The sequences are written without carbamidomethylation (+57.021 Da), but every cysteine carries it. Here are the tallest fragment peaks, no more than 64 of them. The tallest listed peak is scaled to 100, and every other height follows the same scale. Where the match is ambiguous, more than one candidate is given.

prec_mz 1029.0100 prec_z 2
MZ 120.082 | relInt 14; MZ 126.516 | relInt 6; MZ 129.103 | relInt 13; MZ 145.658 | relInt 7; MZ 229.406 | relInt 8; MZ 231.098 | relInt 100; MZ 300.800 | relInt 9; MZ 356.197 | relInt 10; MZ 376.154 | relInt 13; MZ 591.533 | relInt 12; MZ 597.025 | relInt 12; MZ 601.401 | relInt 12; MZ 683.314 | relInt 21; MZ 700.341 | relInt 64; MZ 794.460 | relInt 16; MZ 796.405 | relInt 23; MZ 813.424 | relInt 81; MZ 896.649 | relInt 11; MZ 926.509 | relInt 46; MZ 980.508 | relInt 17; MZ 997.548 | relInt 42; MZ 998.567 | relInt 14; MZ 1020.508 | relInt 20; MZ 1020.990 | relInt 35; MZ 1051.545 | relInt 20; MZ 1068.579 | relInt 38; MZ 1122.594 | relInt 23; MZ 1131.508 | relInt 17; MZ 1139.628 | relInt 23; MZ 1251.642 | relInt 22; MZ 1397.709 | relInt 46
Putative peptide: KSESEVEEAAAIIAQRPDN
Chance of being right: 0.90
PTMs: none
Molecular formula: C85H141N25O34
Share of listed intensity explained: 57%
Protein match: Drebrin (DBN1, Q16643)
Residues: 271-289
Precursor neutral mass: 2056.005 Da
Order taken from the database: K1-V6, A14-N19
Explained peaks:
MZ 120.082 | relInt 14 | annotation ?; MZ 126.516 | relInt 6 | annotation ?; MZ 129.103 | relInt 13 | annotation ?; MZ 145.658 | relInt 7 | annotation ?; MZ 229.406 | relInt 8 | annotation ?; MZ 231.098 | relInt 100 | annotation ?; MZ 300.800 | relInt 9 | annotation ?; MZ 356.197 | relInt 10 | annotation ?; MZ 376.154 | relInt 13 | annotation ?; MZ 591.533 | relInt 12 | annotation ?; MZ 597.025 | relInt 12 | annotation ?; MZ 601.401 | relInt 12 | annotation ?; MZ 683.314 | relInt 21 | annotation y6-NH3; MZ 700.341 | relInt 64 | annotation y6; MZ 794.460 | relInt 16 | annotation ?; MZ 796.405 | relInt 23 | annotation y7-NH3; MZ 813.424 | relInt 81 | annotation y7; MZ 896.649 | relInt 11 | annotation ?; MZ 926.509 | relInt 46 | annotation y8; MZ 980.508 | relInt 17 | annotation ?; MZ 997.548 | relInt 42 | annotation y9; MZ 998.567 | relInt 14 | annotation ?; MZ 1020.508 | relInt 20 | annotation precursor-NH3^2+; MZ 1020.990 | relInt 35 | annotation ?; MZ 1051.545 | relInt 20 | annotation ?; MZ 1068.579 | relInt 38 | annotation y10; MZ 1122.594 | relInt 23 | annotation y11-NH3; MZ 1131.508 | relInt 17 | annotation ?; MZ 1139.628 | relInt 23 | annotation y11; MZ 1251.642 | relInt 22 | annotation y12-NH3; MZ 1397.709 | relInt 46 | annotation y13

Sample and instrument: The specimen is from Homo sapiens. Fragmentation type: HCD.